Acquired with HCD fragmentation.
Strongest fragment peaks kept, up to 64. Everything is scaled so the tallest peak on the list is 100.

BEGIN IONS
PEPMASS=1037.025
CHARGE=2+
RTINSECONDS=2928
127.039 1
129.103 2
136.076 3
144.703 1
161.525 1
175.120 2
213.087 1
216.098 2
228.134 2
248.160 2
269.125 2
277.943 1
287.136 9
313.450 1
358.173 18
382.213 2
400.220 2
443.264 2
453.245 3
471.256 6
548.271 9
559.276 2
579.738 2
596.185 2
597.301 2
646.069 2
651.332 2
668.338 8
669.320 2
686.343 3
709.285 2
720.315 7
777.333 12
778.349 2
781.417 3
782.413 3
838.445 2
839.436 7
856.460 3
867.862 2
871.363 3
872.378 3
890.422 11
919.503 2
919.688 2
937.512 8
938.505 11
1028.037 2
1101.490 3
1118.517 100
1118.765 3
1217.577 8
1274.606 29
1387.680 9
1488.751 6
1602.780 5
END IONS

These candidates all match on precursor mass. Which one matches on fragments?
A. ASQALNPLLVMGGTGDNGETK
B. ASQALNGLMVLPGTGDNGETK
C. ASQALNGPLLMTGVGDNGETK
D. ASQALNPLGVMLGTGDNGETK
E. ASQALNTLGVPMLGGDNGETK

The peptide is ASQALNTLGVPMLGGDNGETK (E). Matched b and y ions per candidate: 8 for A, 8 for B, 8 for C, 8 for D and 16 for E.

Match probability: 0.99
Fragment annotation:
129.103,y1-H2O
216.098,int. SQ
228.134,int. LN
248.160,y2
269.125,b3-H2O
287.136,b3
358.173,b4
400.220,int. SQAL
443.264,a5
453.245,b5-H2O
471.256,b5
548.271,y5
668.338,b7-H2O
669.320,b7-NH3
686.343,b7
720.315,y7
777.333,y8
781.417,b8-H2O
782.413,b8-NH3
838.445,b9-H2O
839.436,b9-NH3
856.460,b9
890.422,y9
937.512,b10-H2O
938.505,b10-NH3
1101.490,y11-NH3
1118.517,y11
1217.577,y12
1274.606,y13
1387.680,y14
1488.751,y15
1602.780,y16